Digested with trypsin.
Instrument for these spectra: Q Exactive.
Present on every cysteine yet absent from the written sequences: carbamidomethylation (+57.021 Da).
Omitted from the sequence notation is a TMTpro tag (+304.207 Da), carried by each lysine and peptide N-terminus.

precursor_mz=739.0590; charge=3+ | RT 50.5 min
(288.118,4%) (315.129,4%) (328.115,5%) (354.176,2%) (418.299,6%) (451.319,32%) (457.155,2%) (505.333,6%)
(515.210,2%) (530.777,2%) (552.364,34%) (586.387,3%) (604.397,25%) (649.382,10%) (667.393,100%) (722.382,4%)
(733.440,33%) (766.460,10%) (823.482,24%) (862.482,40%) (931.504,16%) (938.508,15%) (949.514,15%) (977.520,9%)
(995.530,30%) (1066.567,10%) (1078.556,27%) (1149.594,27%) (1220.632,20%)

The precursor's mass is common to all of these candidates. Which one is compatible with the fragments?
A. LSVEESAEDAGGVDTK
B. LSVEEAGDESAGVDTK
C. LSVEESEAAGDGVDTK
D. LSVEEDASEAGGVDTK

Answer: C
b and y ions matched: 13 for A, 10 for B, 17 for C and 11 for D.

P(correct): 99%
Annotation:
int SEA 288.118
int AAGD 315.129
b_1 418.299
y_1 451.319
b_2 505.333
y_2 552.364
b_3-18 586.387
b_3 604.397
y_3-18 649.382
y_3 667.393
b_4 733.440
y_4 766.460
y_5 823.482
b_5 862.482
b_6-18 931.504
y_6 938.508
b_6 949.514
y_7-18 977.520
y_7 995.530
y_8 1066.567
b_7 1078.556
b_8 1149.594
b_9 1220.632